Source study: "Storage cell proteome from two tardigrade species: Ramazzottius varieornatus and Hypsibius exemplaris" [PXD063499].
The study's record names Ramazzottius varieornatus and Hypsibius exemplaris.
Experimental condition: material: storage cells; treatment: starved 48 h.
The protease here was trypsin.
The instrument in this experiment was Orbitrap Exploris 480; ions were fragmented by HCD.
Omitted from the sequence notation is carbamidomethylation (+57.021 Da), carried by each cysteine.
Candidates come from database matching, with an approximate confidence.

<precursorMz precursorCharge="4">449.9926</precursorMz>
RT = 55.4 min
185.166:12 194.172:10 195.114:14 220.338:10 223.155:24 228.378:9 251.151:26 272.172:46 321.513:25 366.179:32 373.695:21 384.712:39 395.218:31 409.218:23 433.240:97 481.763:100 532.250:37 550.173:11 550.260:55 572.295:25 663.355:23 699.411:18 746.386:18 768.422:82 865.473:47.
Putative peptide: HIDPSLTAPPPVYHPR (firm)
Elemental formula: C83H125N23O22 | Error: +2.4 ppm | Source protein: Uncharacterized protein (BV898_10243, A0A1W0WKD1) | Location: 925-940 | Taxon: Hypsibius exemplaris | Measured neutral mass: 1795.941 Da | Residues whose order the peaks leave open: H1-I2, P4-S5, T7-A8, P11-V12, Y13-H14, P15-R16
Marked peaks: PP internal 195.114, a2 223.155, b2 251.151, y2 272.172, y8(3+) 321.513, b3 366.179, b7-H2O(2+) 373.695, y6(2+) 384.712, b8-H2O(2+) 409.218, y7(2+) 433.240, y8(2+) 481.763, b5-H2O 532.250, b5 550.260, y4 572.295, b6 663.355, b7-H2O 746.386, y6 768.422, y7 865.473